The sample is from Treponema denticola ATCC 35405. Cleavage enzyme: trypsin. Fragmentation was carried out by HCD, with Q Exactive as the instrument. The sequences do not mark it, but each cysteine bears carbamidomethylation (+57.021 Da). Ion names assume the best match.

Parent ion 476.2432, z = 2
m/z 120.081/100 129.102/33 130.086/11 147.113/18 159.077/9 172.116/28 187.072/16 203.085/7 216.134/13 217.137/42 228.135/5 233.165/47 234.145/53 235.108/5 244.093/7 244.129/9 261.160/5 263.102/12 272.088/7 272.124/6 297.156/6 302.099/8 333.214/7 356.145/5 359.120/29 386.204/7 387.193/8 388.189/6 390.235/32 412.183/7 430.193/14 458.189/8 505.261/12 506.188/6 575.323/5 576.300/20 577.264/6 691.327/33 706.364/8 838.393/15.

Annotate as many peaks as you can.
* 147.113 = y1 +K
* 234.145 = y2 +S
* 333.214 = y3 +V
* 390.235 = y4 +G
* 505.261 = y5 +D
* 576.300 = y6 +A
* 691.327 = y7 +D
* 838.393 = y8 +F
* 261.160 = b2 +IF
* 129.102 = y1-18
* 130.086 = y1-17
* 216.134 = y2-18
* 244.129 = y5-18^2
* 233.165 = a2
* 159.077 = internal DA-28
* 187.072 = internal DA
* 235.108 = internal FD-28
* 244.093 = internal ADG
* 263.102 = internal FD
* 272.124 = internal DGV
* 302.099 = internal DAD
* 359.120 = internal DADG
* 120.081 = imm. F

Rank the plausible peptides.
IFDADGVSK
Probability correct: 99%